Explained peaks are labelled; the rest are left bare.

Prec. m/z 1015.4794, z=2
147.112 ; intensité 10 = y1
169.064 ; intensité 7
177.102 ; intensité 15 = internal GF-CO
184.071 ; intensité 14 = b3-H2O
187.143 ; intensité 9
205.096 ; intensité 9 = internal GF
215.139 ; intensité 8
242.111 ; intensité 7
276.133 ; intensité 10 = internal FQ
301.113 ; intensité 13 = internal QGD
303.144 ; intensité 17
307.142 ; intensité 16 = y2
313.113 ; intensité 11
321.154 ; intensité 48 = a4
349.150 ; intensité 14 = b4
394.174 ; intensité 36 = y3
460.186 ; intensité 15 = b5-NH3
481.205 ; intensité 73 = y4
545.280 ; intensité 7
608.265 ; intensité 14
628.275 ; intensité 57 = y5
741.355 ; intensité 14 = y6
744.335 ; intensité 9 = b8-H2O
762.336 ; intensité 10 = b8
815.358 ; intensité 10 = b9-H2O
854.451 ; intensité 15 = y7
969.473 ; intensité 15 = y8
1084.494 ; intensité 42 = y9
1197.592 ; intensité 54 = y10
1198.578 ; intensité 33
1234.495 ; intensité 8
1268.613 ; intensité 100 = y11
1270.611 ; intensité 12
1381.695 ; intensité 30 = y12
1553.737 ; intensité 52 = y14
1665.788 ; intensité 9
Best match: GSGFQGDIALDDLLFSSC(+57.02)K 0.99
Elemental formula: C88H136N22O31S; Calculated mass: 2028.9463 Da; Mass error: -1.0 ppm; Bonds covered: 14 of 18; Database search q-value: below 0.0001; Neutral mass: 2028.944 Da

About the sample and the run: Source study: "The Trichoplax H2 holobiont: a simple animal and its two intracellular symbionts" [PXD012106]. Origin (species): Trichoplax sp. H2. Conditions of this sample: material: whole animals. enzyme=trypsin. How were the spectra acquired? On Q Exactive, using HCD.